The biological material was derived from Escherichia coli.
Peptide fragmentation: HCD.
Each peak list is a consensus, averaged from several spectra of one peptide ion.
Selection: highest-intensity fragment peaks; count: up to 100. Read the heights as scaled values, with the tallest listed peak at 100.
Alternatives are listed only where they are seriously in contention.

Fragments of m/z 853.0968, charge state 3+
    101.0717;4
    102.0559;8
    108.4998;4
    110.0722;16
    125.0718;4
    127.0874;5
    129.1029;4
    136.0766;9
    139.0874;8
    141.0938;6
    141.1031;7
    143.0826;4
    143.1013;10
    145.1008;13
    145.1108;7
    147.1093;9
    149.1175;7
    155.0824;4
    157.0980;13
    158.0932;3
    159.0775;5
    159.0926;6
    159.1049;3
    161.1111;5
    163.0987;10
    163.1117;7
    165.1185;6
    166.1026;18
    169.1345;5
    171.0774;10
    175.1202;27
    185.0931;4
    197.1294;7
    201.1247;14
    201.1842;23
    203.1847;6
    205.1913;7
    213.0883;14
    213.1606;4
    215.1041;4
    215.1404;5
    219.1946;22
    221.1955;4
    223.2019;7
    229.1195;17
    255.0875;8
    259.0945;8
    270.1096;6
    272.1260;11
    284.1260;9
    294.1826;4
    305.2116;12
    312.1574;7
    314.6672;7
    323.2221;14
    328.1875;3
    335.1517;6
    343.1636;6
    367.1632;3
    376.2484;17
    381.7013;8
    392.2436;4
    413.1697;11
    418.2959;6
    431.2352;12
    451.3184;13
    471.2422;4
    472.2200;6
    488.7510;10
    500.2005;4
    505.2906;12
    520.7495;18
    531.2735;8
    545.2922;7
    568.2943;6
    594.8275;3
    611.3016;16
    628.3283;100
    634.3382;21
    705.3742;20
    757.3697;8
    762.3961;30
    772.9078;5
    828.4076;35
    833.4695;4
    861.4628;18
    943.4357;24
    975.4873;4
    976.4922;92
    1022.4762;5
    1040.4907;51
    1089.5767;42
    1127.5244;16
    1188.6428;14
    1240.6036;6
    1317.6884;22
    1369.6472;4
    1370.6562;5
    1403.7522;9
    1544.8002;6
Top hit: [+304.2054]-AEEAGVDLVEISPN[+0.9840]AEPPVC[+57.0215]R
Reliability: confident
Formula: C102[13C]7H177N28[15N]O39S; Monoisotopic mass: 2556.2684 Da; Bond coverage: 19 of 20; Protein: Translation initiation factor IF-3 (infC, P0A707); Residues: 46-66; Order not shown by the fragments: P18-V19
Assigned peaks:
| m/z | ion |
|---|---|
| 102.0559 | imm. E |
| 129.1029 | internal GV-CO |
| 157.0980 | internal GV |
| 158.0932 | y1-NH3 |
| 169.1345 | internal PV-CO |
| 175.1202 | y1 |
| 185.0931 | internal SP |
| 197.1294 | internal PV |
| 201.1247 | internal IS |
| 213.0883 | internal PN[+0.9840] |
| 213.1606 | internal LV |
| 215.1041 | internal VD |
| 229.1195 | internal DL |
| 259.0945 | internal EE |
| 272.1260 | internal GVD |
| 284.1260 | internal PN[+0.9840]A |
| 294.1826 | internal PPV |
| 305.2116 | whole tag |
| 314.6672 | y5++ |
| 328.1875 | internal VDL |
| 335.1517 | y2 |
| 343.1636 | internal AGVD |
| 376.2484 | b1 |
| 413.1697 | internal PN[+0.9840]AE |
| 472.2200 | y8++ |
| 505.2906 | b2 |
| 520.7495 | y9++ |
| 531.2735 | y4 |
| 611.3016 | y5-NH3 |
| 628.3283 | y5 |
| 634.3382 | b3 |
| 705.3742 | b4 |
| 757.3697 | y6 |
| 762.3961 | b5 |
| 828.4076 | y7 |
| 833.4695 | a6 |
| 861.4628 | b6 |
| 943.4357 | y8 |
| 976.4922 | b7 |
| 1022.4762 | y9-H2O |
| 1040.4907 | y9 |
| 1089.5767 | b8 |
| 1127.5244 | y10 |
| 1188.6428 | b9 |
| 1240.6036 | y11 |
| 1317.6884 | b10 |
| 1369.6472 | y12 |
| 1370.6562 | y12 iso1 |